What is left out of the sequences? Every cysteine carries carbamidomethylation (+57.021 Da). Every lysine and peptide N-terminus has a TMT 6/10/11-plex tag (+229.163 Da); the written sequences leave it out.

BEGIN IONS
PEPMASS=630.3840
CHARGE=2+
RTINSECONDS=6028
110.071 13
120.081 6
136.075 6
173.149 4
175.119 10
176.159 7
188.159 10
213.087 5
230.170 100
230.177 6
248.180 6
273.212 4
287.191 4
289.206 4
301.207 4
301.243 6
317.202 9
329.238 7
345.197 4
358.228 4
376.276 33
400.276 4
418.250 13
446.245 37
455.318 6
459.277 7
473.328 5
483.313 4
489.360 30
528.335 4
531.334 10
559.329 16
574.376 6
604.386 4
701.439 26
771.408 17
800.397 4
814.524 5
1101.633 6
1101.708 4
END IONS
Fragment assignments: 213.087 (internal PD); 230.170 (cleaved tag); 289.206 (a1); 317.202 (b1); 376.276 (y1); 418.250 (a2); 446.245 (b2); 489.360 (y2); 531.334 (a3); 559.329 (b3); 604.386 (y3); 701.439 (y4); 771.408 (b5); 814.524 (y5)
Best hit: SELPDLK (firm)
Molecular formula: C51[13C]8H100N10[15N]2O17
Precursor mass error: -0.3 ppm
Bond coverage: 6 of 6
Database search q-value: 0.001
Residues the ladder does not order: none

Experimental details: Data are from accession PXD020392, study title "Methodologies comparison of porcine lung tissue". Derived from Sus scrofa domesticus. Recorded for this sample: material: lung tissue; tmt mix: control and hydrogen sulfide inhalation lung samples; fraction: fraction 4. Cleaved with trypsin. How were the spectra acquired? On Orbitrap Fusion Lumos, using HCD.